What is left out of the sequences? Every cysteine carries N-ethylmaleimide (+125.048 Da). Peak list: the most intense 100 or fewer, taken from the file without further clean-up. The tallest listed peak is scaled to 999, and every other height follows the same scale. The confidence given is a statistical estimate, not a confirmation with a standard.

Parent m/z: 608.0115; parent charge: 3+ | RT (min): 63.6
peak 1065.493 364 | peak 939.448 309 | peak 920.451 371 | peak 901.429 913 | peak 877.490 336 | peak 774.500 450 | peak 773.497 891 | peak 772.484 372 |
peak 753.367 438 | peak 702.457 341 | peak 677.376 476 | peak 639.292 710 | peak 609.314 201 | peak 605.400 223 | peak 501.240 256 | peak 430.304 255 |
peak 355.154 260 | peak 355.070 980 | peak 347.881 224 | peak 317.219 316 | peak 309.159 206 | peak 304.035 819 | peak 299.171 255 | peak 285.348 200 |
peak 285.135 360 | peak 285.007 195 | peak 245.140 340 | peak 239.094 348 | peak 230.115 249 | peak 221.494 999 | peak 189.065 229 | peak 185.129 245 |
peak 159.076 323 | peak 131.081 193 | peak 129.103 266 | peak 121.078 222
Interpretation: TGAGQHGVASALASALLGLK (prob. 0.85)
Calculated monoisotopic mass: 1821.0108 Da
Error: +1.0 ppm
Precursor neutral mass: 1821.013 Da
Annotated peaks: y(1)-H2O = 129.103, a(2) = 131.081, b(2) = 159.076, b(3) = 230.115, y(3) = 317.219, y(4) = 430.304, y(8) = 772.484

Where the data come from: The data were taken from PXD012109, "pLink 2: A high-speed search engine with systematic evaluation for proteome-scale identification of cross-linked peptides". Sample: Escherichia coli. The sample: material: periplasmic proteins; medium: M9 medium; mixed: unlabeled and 15N-labeled cells; fraction: 7. The protease used was trypsin. Fragmentation by HCD; spectra measured on Q Exactive.